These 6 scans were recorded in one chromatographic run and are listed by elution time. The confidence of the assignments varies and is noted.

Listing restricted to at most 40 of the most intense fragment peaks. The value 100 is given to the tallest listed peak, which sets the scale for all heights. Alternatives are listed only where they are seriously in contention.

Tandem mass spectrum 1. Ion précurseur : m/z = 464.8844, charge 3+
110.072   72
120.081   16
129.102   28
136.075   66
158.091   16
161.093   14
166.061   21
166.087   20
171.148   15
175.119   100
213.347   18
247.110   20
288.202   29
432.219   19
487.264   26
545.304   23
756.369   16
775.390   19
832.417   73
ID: unassigned

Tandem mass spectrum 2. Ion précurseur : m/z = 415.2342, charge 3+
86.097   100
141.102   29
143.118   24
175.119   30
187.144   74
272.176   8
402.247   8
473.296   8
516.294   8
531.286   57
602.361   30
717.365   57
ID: RSTGVTDVRPR
ID confidence: favoured, 80%
Alternative assignments: something else - outside chance, 20%
Fragment ions:
86.097   100 <n/a>
141.102   29 <n/a>
143.118   24 <n/a>
175.119   30 <y1+>
187.144   74 <n/a>
272.176   8 <y2+>
402.247   8 <n/a>
473.296   8 <n/a>
516.294   8 <n/a>
531.286   57 <n/a>
602.361   30 <n/a>
717.365   57 <b7+>

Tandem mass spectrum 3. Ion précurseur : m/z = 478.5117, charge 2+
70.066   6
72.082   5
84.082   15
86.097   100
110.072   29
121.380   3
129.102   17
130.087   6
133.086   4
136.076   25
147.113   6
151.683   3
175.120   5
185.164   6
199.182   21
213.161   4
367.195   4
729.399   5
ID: no confident match

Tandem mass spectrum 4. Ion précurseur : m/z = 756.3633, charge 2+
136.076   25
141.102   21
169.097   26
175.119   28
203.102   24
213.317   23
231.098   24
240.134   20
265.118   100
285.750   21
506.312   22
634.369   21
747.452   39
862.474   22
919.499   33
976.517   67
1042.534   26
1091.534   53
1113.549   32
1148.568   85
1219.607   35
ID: no reliable match

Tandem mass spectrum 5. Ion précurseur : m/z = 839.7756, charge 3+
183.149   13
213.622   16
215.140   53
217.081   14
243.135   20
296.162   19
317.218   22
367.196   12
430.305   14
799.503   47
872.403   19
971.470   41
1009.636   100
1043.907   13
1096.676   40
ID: EIAAGSDLDVYSEASPLGQAILGLK
ID confidence: probable, 90%
Modified residues: none
Mass error: +1.6 ppm
Explained intensity: 91%
Fragment ions:
183.149   13 <n/a>
213.622   16 <n/a>
215.140   53 <a2+>
217.081   14 <int SE>
243.135   20 <b2+>
296.162   19 <b3-H2O+>
317.218   22 <y3+>
367.196   12 <b4-H2O+>
430.305   14 <y4+>
799.503   47 <y8+>
872.403   19 <b9+>
971.470   41 <b10+>
1009.636   100 <y10+>
1043.907   13 <n/a>
1096.676   40 <y11+>

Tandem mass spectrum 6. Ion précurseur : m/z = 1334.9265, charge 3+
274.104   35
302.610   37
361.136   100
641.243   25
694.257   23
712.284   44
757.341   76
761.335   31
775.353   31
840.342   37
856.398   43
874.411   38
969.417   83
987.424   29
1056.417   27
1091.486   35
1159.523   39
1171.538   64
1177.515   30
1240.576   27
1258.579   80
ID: not identified

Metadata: The sample derives from Microbacterium sp. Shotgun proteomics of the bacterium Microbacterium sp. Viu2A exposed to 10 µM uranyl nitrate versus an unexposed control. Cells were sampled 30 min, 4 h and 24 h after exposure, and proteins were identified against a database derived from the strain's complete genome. Sample conditions: strain: Viu2A. Protease used: trypsin. Instrument of acquisition: Q Exactive HF.